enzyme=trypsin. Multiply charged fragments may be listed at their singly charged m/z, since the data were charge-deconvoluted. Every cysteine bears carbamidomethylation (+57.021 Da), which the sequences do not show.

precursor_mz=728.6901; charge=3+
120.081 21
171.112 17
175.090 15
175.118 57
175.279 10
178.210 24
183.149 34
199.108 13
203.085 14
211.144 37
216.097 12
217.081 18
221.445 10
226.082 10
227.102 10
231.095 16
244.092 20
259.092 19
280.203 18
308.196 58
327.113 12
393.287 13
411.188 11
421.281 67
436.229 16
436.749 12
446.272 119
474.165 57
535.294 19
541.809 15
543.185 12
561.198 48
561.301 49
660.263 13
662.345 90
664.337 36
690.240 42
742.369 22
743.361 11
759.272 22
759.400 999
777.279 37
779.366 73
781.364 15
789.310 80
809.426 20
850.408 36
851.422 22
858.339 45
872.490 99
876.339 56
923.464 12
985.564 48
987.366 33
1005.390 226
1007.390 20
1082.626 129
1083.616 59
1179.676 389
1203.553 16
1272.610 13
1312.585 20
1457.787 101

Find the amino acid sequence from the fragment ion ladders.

Precursor m/z = 728.6901, charge = 3+, neutral mass = 2183.048 Da.

y ions: C-terminus first, starting mass water plus a proton (19.018):
y1 175.118: +156.100 = R
y ion 446.272: +271.154 = an unresolved gap
y ion 561.301: +115.029 = D
y ion 662.345: +101.044 = T
y ion 759.400: +97.055 = P
y ion 872.490: +113.090 = L/I
y ion 985.564: +113.074 = L/I
y ion 1082.626: +97.062 = P
y ion 1179.676: +97.050 = P
Whole peptide (MH+) minus the last y ion: 1004.38 = an unresolved gap

Take a proton (1.007) as the start and read the b series from the N-terminus:
b2 217.081: +216.074 = a gap consistent with D + T, or E + S
b ion 561.198: +344.117 = an unresolved gap
b ion 690.240: +129.042 = E
b ion 777.279: +87.039 = S
b ion 876.339: +99.060 = V
b ion 1005.390: +129.051 = E
b ion 1312.585: +307.195 = an unresolved gap

The steps fix <216.074><344.117>ESVEPPLLPTD<271.154>R, where a mass stands for residues that they leave open. Each L may be isoleucine.

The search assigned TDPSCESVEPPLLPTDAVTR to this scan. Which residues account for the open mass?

TD accounts for the 216.074 gap (calc. 216.075).
PSC[+57.0215] accounts for the 344.117 gap (calc. 344.115).
AVT accounts for the 271.154 gap (calc. 271.153).
Total: 2183.042 Da calculated, 2183.048 Da from the precursor.

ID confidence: almost certain
Identified fragments: 759.40 -> y7, 1179.68 -> y11, 1005.39 -> b9, 1082.63 -> y10, 446.27 -> y4, 872.49 -> y8, 662.35 -> y6, 421.28 -> PPLL internal, 308.20 -> PPL internal, 175.12 -> y1, 474.17 -> PSCE internal, 876.34 -> b8, 561.30 -> y5, 561.20 -> b5, 985.56 -> y9, 858.34 -> b8-H2O, 690.24 -> b6, 211.14 -> PL internal, 777.28 -> b7, 183.15 -> PL-CO internal, 987.37 -> b9-H2O, 759.27 -> b7-H2O, 742.37 -> y7-NH3, 1312.59 -> b12, 217.08 -> b2, 171.11 -> AV internal, 541.81 -> y10²⁺, 199.11 -> PT internal, 660.26 -> PSCESV internal, 436.75 -> y8²⁺, 543.19 -> b5-H2O, 227.10 -> EP internal